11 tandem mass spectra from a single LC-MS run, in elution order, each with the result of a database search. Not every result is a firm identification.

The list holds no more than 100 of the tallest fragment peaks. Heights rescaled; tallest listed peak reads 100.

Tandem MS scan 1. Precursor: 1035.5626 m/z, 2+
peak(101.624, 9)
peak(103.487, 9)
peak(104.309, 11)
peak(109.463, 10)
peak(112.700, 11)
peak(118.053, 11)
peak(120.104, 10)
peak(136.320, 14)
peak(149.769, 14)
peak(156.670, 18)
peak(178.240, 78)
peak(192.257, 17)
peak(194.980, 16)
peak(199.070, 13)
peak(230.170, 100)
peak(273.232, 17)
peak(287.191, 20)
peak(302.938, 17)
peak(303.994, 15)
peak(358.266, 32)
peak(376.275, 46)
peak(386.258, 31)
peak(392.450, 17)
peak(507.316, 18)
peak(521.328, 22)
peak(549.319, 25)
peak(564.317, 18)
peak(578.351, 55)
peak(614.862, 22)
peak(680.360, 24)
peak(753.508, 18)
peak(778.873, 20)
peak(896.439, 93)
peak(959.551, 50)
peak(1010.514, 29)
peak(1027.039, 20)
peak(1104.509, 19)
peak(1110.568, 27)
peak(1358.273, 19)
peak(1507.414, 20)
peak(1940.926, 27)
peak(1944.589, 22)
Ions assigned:
ion	m/z
whole tag	230.170
b1	287.191
a2	358.266
y1	376.275
b2	386.258
y2	507.316
a3	521.328
b3	549.319
y3	578.351
b4	680.360
b6	896.439
y7	959.551
b8	1110.568
Ranking:
- (+229.16)-GVYMTDITPQGVAMK(+229.16) picked at isotope +1: 0.99

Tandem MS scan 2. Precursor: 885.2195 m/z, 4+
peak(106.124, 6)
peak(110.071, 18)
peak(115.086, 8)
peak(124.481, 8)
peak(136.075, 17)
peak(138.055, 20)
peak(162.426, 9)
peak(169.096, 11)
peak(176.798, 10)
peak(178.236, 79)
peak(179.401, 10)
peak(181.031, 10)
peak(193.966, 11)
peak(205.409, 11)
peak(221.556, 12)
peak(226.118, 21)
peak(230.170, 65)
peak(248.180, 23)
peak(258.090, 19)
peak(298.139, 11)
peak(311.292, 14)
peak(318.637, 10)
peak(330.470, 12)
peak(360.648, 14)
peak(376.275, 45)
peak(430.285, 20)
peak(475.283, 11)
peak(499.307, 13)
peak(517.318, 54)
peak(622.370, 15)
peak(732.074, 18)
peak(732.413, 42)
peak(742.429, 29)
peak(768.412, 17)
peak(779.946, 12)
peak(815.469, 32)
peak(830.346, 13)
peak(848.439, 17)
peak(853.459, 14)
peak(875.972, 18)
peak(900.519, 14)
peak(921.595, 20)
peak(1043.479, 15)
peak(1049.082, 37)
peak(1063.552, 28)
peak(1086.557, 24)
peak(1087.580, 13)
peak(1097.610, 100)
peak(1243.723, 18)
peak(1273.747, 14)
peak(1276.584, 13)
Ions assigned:
ion	m/z
whole tag	230.170
internal PEA	298.139
b2	430.285
b3-18	499.307
b3	517.318
y10(2+)	622.370
y19(3+)	732.074
y19(3+)+i	732.413
b5	742.429
y13(2+)	815.469
b7-17	853.459
y15(2+)	900.519
y18(2+)	1049.082
b9	1086.557
y19(2+)	1097.610
y10	1243.723
Ranking:
- (+229.16)-SLSPQAGSEPC(+57.02)PPEAAVC(+57.02)LLGSSK(+229.16)PVNLGR picked at isotope +1: 0.90

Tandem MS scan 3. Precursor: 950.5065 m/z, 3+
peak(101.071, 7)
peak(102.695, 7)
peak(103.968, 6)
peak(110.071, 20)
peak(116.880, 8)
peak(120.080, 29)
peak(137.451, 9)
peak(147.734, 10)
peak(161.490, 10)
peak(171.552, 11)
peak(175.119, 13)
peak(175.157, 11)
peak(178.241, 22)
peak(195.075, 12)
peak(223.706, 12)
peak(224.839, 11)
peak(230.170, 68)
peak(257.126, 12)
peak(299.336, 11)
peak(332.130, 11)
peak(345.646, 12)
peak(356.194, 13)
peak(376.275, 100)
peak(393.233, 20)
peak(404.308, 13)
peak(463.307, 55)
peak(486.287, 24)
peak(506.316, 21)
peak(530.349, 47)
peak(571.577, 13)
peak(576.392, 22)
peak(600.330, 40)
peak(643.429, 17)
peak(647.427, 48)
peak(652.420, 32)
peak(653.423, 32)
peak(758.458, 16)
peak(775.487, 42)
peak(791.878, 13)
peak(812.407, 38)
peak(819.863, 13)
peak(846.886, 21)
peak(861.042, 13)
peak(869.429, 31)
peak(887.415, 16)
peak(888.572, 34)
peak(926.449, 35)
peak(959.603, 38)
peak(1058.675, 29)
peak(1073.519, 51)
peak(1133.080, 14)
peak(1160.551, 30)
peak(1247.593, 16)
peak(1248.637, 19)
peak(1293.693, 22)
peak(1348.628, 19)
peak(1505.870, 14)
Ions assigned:
ion	m/z
Imm-Q	101.071
Imm-F	120.080
whole tag	230.170
y1	376.275
y2	463.307
b2	486.287
y3	576.392
b3	600.330
y4	647.427
y5-17	758.458
y5	775.487
b5	812.407
b6	869.429
y6	888.572
b7	926.449
y7	959.603
y8	1058.675
b8	1073.519
b9	1160.551
b10	1247.593
b11	1348.628
Ranking:
- (+229.16)-QQNPN(+0.98)GGFSSTQDTVVALQALSK(+229.16): 0.98

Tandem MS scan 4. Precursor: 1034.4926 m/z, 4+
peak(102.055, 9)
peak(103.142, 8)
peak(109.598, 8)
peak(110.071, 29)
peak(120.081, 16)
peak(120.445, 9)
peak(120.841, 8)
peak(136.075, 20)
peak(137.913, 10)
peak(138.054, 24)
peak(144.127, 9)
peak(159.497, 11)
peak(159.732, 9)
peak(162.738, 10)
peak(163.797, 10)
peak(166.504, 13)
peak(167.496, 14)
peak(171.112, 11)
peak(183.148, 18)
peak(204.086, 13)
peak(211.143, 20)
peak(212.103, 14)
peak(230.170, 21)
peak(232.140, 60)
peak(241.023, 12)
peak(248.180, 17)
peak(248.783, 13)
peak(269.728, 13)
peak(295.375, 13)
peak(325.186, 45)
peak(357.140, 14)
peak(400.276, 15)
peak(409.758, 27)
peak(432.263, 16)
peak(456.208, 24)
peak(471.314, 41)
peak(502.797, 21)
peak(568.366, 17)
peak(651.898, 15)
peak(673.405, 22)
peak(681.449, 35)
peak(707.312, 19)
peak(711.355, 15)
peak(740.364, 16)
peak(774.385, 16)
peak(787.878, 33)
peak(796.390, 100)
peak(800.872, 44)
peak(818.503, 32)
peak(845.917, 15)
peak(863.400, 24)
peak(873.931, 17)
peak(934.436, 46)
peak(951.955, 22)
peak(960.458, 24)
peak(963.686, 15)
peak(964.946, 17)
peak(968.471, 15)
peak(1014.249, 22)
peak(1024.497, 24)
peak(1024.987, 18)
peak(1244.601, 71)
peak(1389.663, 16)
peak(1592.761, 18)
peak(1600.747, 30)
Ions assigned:
ion	m/z
Imm-E	102.055
Imm-H	110.071
Imm-Y	136.075
internal VA	171.112
internal PL-28	183.148
internal PL	211.143
internal NP	212.103
whole tag	230.170
y2	232.140
internal PLN	325.186
internal PN(+0.98)GS	357.140
b2	400.276
b6(2+)	409.758
internal PTEQ	456.208
b3	471.314
b7(2+)	502.797
b4	568.366
b5	681.449
y6	707.312
b13-17(2+)	787.878
b13(2+)	796.390
y17(2+)	800.872
b6	818.503
y8	863.400
y9	934.436
y13	1244.601
y17	1600.747
Ranking:
- (+229.16)-GLAPLHWADDDGNPTEQYPLNPN(+0.98)GSPGGVAGVC(+57.02)SLDGR picked at isotope +1: 0.90

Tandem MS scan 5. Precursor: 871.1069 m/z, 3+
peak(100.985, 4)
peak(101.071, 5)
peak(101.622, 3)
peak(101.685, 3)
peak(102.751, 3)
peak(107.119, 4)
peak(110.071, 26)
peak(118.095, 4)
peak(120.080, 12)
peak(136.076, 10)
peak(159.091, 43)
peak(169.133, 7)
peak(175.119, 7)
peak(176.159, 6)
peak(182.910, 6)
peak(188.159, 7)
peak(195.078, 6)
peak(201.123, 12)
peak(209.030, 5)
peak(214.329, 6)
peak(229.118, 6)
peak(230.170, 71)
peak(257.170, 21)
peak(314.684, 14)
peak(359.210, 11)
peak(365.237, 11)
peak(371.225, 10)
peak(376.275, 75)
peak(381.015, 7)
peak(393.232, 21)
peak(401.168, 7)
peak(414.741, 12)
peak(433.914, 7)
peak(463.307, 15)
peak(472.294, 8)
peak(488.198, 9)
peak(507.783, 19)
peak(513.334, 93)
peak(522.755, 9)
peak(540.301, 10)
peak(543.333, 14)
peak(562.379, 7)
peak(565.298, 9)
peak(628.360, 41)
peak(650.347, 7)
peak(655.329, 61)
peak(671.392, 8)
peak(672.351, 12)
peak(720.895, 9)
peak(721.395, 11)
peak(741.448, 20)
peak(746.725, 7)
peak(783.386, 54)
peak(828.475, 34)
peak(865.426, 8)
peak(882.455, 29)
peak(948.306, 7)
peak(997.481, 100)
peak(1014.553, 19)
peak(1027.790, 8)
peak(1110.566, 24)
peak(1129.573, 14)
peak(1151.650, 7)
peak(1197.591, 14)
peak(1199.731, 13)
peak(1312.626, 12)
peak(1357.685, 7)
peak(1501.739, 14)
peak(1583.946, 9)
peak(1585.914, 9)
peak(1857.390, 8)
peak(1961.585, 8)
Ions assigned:
ion	m/z
Imm-Q	101.071
Imm-H	110.071
Imm-F	120.080
Imm-Y	136.076
Imm-W	159.091
internal IS	201.123
internal DI	229.118
whole tag	230.170
y2(2+)	257.170
y3(2+)	314.684
a1	365.237
y4(2+)	371.225
y1	376.275
b1	393.232
internal N(+0.98)GLD	401.168
y5(2+)	414.741
y6(2+)	507.783
y2	513.334
b2	540.301
y7(2+)	565.298
y3	628.360
y9(2+)	650.347
b3	655.329
y4	741.448
b4	783.386
y5	828.475
y13(2+)	865.426
b5	882.455
b6	997.481
y6	1014.553
b7	1110.566
y7	1129.573
b8	1197.591
b9	1312.626
y11	1501.739
Ranking:
- (+229.16)-YFDQVDISN(+0.98)GLDWSLDHK(+229.16): 0.99

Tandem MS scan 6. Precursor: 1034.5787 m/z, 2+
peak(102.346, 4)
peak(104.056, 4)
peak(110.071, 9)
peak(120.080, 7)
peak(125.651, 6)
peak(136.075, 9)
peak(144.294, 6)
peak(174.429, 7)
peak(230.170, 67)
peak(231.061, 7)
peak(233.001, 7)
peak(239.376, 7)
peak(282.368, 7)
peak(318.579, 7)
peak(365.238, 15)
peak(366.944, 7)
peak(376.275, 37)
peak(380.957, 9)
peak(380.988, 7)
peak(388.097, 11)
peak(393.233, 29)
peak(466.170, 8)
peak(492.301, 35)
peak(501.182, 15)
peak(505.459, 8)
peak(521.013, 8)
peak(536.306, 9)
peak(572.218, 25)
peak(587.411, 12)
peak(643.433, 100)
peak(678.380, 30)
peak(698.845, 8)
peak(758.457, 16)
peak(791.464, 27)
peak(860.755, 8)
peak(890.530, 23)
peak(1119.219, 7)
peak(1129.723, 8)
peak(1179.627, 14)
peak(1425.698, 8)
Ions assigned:
ion	m/z
Imm-Y	136.075
whole tag	230.170
a1	365.238
y1	376.275
b1	393.233
b2	492.301
y4	643.433
b3	678.380
y5	758.457
b4	791.464
b5	890.530
Ranking:
- (+229.16)-YVWLVYEQN(+0.98)GPLK(+229.16): 0.90

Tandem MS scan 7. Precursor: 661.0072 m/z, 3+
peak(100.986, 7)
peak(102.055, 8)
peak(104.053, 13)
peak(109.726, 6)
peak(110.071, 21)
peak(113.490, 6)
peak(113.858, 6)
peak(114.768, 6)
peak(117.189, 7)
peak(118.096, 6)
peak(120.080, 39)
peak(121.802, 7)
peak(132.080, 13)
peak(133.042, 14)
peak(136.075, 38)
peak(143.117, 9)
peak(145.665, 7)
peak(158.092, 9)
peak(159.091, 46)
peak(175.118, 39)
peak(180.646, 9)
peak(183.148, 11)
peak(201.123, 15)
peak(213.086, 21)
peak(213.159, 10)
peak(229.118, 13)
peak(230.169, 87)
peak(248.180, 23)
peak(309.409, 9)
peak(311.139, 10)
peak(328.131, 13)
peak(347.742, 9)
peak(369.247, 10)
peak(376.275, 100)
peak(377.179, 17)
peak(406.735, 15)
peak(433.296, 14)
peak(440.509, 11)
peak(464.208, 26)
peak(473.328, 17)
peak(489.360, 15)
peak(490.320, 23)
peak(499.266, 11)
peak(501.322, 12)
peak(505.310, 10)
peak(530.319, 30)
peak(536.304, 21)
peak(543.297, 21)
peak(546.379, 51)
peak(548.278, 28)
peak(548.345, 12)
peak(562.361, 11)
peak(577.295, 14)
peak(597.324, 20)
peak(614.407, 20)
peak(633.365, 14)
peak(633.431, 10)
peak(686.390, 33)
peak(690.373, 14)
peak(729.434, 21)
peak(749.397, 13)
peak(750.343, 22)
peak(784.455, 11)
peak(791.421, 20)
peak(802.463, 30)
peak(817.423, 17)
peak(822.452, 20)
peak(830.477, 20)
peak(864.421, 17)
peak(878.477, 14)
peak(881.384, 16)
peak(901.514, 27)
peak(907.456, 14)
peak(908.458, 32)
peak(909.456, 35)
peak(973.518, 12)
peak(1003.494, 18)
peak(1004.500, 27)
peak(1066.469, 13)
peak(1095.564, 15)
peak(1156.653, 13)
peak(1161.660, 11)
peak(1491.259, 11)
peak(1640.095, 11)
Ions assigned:
ion	m/z
Imm-E	102.055
Imm-M	104.053
y1-17	158.092
Imm-W	159.091
y1	175.118
whole tag	230.169
y3	377.179
y4	464.208
y5	577.295
b4	686.390
y6	690.373
y7	791.421
b5	817.423
b7	1003.494
b7+i	1004.500
Ranking:
- (+229.16)-ELVDMEGWTLLSSDR picked at isotope +1: 0.90

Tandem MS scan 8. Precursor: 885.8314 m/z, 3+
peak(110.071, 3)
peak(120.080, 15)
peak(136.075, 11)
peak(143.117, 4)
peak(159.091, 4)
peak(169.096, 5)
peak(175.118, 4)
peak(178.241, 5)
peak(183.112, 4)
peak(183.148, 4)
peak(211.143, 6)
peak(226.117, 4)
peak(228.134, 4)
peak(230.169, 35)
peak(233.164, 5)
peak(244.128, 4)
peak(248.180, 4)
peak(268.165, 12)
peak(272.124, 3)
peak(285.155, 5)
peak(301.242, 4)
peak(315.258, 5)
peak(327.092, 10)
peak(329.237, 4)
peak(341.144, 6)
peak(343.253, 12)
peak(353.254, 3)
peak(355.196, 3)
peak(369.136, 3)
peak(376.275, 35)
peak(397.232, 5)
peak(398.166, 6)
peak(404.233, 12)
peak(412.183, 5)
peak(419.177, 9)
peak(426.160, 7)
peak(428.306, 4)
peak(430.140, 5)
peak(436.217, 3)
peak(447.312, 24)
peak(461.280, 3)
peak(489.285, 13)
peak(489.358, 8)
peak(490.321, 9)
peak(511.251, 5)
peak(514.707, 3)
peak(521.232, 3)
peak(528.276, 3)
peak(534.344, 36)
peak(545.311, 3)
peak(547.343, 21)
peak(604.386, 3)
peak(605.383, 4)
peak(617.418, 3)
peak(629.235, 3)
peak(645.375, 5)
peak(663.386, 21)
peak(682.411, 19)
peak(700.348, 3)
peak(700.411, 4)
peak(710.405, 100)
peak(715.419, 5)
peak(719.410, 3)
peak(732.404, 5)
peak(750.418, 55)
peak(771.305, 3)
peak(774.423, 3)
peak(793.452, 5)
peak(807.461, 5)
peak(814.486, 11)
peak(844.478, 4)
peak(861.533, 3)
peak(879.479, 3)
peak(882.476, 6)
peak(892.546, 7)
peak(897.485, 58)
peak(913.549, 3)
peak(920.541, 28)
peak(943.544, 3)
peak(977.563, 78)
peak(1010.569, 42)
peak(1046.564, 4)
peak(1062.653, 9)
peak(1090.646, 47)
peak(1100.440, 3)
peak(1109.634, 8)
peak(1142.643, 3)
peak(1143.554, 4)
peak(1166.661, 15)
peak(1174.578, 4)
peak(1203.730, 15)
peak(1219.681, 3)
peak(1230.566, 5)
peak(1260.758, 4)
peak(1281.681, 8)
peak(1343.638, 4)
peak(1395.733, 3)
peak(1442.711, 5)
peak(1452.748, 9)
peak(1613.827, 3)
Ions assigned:
ion	m/z
Imm-F	120.080
Imm-Y	136.075
internal PI-28	183.148
internal PI	211.143
whole tag	230.169
internal PIG	268.165
internal N(+0.98)GV	272.124
internal IGN	285.155
a1	315.258
b1	343.253
y1	376.275
y2	447.312
b2	490.321
y3	534.344
b3	547.343
y4-18	645.375
y4	663.386
a4	682.411
b4	710.405
y5-18	732.404
y5	750.418
b5	807.461
y6-18	879.479
a6	892.546
y6	897.485
b6	920.541
b7	977.563
y7	1010.569
y18-17(2+)	1046.564
a8	1062.653
b8	1090.646
y8	1109.634
y9	1166.661
b9	1203.730
b10	1260.758
y10	1281.681
y11	1395.733
y12	1452.748
Ranking:
- (+229.16)-IFGYPIGIIGNN(+0.98)GVLFSESAK(+229.16): 0.90

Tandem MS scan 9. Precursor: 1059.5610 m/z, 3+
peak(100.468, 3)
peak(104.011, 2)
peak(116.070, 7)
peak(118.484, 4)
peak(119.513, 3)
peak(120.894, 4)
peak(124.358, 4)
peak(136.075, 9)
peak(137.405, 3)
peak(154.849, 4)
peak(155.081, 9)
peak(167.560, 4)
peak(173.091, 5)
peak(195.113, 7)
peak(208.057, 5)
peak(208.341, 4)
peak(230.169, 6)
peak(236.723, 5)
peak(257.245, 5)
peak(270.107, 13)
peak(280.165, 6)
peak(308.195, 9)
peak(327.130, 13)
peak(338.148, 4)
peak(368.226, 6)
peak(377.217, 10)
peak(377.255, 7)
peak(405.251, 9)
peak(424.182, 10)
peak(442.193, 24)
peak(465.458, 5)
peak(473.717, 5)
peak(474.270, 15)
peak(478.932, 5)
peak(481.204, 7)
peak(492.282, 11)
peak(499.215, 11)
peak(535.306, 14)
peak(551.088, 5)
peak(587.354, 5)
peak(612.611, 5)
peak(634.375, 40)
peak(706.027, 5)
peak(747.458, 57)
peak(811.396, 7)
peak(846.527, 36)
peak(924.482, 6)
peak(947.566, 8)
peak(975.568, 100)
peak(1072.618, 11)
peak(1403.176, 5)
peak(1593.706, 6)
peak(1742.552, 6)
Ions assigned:
ion	m/z
y1	116.070
y2-18	155.081
y2	173.091
internal PP	195.113
whole tag	230.169
y3-18	270.107
internal PPL	308.195
y4-18	327.130
internal PPPL	405.251
y5-18	424.182
y5	442.193
y6-18	481.204
internal PPPLS	492.282
y6	499.215
b3	535.306
b4	634.375
b5	747.458
b6	846.527
b7	975.568
b8	1072.618
Ranking:
- (+229.16)-FSAVLVEPPPLSLPGAGLSAQELSSGPGDGP picked at isotope +1: 0.90

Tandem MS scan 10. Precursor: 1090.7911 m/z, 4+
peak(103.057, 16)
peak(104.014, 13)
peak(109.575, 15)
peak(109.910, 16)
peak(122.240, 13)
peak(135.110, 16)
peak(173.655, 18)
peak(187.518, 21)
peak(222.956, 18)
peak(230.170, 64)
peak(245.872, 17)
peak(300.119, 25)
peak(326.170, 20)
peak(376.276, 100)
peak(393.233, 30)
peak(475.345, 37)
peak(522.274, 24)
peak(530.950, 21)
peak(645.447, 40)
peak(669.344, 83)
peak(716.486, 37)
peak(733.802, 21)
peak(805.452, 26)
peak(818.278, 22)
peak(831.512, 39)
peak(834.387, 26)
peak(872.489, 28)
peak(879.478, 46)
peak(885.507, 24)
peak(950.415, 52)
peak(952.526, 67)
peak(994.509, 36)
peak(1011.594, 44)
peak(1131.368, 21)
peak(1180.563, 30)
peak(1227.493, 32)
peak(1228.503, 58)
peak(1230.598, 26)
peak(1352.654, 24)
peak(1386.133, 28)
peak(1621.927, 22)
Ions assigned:
ion	m/z
whole tag	230.170
internal PSD	300.119
internal PLD	326.170
y1	376.276
y2	475.345
b2	522.274
y4	645.447
b3	669.344
y5	716.486
y6	831.512
b5	879.478
b6	994.509
b8	1180.563
Ranking:
- (+229.16)-EYFPLDGEGNVIPSDTNFVDTWEAMEELVDAGLVK(+229.16) picked at isotope +2: 0.60
- (+229.16)-EYFPLDGEGNVIPSDTN(+0.98)FVDTWEAMEELVDAGLVK(+229.16) picked at isotope +1: 0.15
- (+229.16)-EYFPLDGEGN(+0.98)VIPSDTNFVDTWEAMEELVDAGLVK(+229.16) picked at isotope +1: 0.10

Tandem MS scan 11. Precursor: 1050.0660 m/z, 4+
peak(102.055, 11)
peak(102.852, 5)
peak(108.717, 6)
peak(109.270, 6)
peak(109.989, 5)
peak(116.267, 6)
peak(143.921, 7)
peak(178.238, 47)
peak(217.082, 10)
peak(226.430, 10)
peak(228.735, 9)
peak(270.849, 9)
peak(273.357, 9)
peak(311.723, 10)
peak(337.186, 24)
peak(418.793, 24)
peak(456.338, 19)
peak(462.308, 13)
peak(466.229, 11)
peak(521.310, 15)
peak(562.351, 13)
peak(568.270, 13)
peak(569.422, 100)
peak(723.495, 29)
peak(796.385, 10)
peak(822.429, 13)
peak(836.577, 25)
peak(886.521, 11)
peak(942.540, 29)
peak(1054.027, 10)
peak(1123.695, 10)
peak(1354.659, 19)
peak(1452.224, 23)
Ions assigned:
ion	m/z
Imm-E	102.055
internal SE	217.082
b2	456.338
y4	568.270
b3	569.422
b5	723.495
y6	796.385
y11(2+)	822.429
b6	836.577
b9	1123.695
y22(2+)	1452.224
Ranking:
- (+229.16)-ILIPGISEAVAPVTEEELALYDK(+229.16)IDFDLDEYTR picked at isotope +1: 0.90

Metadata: Source species: Felis catus. Tissue bead-beaten in RIPA, spiked with beta-lactoglobulin, reduced, alkylated, acetone precipitated, trypsin/Lys-C digested, TMT 6-plex labelled, pooled, RP and SCX cleaned; nanoLC-MS/MS on Orbitrap Fusion Lumos, three injections per TMT set. Conditions of this sample: material: kidney cortex. Protease used: trypsin. The mass spectrometer was Orbitrap Fusion Lumos.